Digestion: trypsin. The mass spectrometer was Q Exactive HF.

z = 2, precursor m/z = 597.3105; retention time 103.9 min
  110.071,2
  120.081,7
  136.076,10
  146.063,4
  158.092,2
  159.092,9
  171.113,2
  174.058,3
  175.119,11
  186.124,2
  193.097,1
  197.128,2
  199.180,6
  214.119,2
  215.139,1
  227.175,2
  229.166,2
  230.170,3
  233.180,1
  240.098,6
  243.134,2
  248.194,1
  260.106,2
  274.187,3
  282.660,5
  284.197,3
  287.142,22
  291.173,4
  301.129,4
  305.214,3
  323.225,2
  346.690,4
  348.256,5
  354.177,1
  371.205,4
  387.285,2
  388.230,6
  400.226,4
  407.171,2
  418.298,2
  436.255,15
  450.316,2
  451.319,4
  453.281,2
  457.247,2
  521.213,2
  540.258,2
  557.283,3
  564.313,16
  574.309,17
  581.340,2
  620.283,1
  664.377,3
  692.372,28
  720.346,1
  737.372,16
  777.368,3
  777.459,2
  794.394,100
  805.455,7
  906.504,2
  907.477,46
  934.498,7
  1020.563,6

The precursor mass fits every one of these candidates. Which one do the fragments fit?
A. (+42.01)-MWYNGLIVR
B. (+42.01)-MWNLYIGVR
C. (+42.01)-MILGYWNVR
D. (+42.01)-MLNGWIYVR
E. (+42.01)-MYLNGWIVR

C: (+42.01)-MILGYWNVR. Matched fragment ions of the b and y series: 4 for A, 4 for B, 12 for C, 6 for D and 4 for E.

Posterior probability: 0.99
Peak annotations: 136.076 Y immonium, 146.063 a1, 158.092 y1-NH3, 159.092 W immonium, 171.113 int. LG, 174.058 b1, 175.119 y1, 186.124 int. NV-CO, 199.180 int. IL-CO, 214.119 int. NV, 227.175 int. IL, 274.187 y2, 284.197 int. ILG, 287.142 b2, 301.129 int. WN, 371.205 y3-NH3, 388.230 y3, 400.226 b3, 407.171 int. GYW, 457.247 b4, 521.213 int. GYWN, 557.283 y4-NH3, 574.309 y4, 720.346 y5-NH3, 737.372 y5, 777.368 y6-NH3, 794.394 y6, 907.477 y7, 1020.563 y8